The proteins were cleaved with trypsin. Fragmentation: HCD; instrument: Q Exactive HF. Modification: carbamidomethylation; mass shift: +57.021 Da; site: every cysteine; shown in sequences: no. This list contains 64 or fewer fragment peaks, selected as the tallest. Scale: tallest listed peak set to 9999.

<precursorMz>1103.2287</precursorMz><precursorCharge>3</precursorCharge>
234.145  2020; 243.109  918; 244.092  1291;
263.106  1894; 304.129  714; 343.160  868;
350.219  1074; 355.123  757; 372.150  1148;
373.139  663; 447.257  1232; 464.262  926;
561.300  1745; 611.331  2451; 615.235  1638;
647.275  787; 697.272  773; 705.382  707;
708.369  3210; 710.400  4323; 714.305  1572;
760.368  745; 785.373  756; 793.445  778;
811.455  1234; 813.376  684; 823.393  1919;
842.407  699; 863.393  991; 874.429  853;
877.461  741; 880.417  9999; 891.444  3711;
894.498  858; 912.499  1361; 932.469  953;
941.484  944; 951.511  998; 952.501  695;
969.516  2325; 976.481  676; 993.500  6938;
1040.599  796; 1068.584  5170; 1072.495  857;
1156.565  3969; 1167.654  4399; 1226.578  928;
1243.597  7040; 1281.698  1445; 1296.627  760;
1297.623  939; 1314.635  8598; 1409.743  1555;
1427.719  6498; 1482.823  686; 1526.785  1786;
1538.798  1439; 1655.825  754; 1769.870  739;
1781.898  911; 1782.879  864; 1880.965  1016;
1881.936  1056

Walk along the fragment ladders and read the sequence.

A neutral mass of 3306.664 Da follows from the precursor at m/z 1103.2287 with charge 3+.

y series, read from the C-terminus, starting from water plus a proton (19.018):
y2 234.145: +215.127 = a gap, perhaps K + S
y4 447.257: +213.112 = a gap, perhaps G + R, or N + V
y5 561.300: +114.043 = N
y6 708.369: +147.069 = F
y7 823.393: +115.024 = D
y8 880.417: +57.024 = G
y9 993.500: +113.083 = L/I
y10 1156.565: +163.065 = Y
y11 1243.597: +87.032 = S
y12 1314.635: +71.038 = A
y13 1427.719: +113.084 = L/I
y14 1526.785: +99.066 = V
y15 1655.825: +129.040 = E
y16 1769.870: +114.045 = N
Whole peptide (MH+) minus the last y ion: 1537.80 = a gap (residues unknown)

b ions, from the N-terminus, starting at a proton (1.007):
b? 350.219: +349.212 = a gap (residues unknown)
b? 464.262: +114.043 = N
b? 611.331: +147.069 = F
b? 710.400: +99.069 = V
b? 811.455: +101.055 = T
b? 912.499: +101.044 = T
b? 969.516: +57.017 = G
b? 1068.584: +99.068 = V
b? 1167.654: +99.070 = V
b? 1281.698: +114.044 = N
b? 1409.743: +128.045 = Q
b? 1538.798: +129.055 = E
b? 1781.898: +243.100 = a gap, perhaps D + Q, or E + N, or G + W
b? 1880.965: +99.067 = V

So far the sequence reads <gap 349.212>NFVTTGVVNQENEVLASYLGDFN<gap 213.112><gap 215.127>, with masses in place of the unread parts. Mass does not tell L from I, so L stands for either.

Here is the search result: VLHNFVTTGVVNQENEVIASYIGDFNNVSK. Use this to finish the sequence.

VLH weighs 349.211, for the gap of 349.212.
NV weighs 213.111, for the gap of 213.112.
SK weighs 215.127, for the gap of 215.127.
Calculated mass 3306.652 Da; observed 3306.664 Da.

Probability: 99%
Peak annotations: 234.15 = y2 | 243.11 = internal NQ | 244.09 = internal EN | 263.11 = internal DF | 343.16 = internal NEV | 350.22 = b3 | 372.15 = internal NQE | 447.26 = y4 | 464.26 = b4 | 561.30 = y5 | 611.33 = b5 | 705.38 = b13++ | 708.37 = y6 | 710.40 = b6 | 811.46 = b7 | 823.39 = y7 | 863.39 = y8-NH3 | 880.42 = y8 | 891.44 = b16++ | 912.50 = b8 | 932.47 = b17-NH3++ | 951.51 = b9-H2O | 969.52 = b9 | 976.48 = y9-NH3 | 993.50 = y9 | 1068.58 = b10 | 1156.57 = y10 | 1167.65 = b11 | 1226.58 = y11-NH3 | 1243.60 = y11 | 1281.70 = b12 | 1296.63 = y12-H2O | 1297.62 = y12-H2O M+1 | 1314.64 = y12 | 1409.74 = b13 | 1427.72 = y13 | 1526.79 = y14 | 1538.80 = b14 | 1655.83 = y15 | 1769.87 = y16 | 1781.90 = b16 | 1880.97 = b17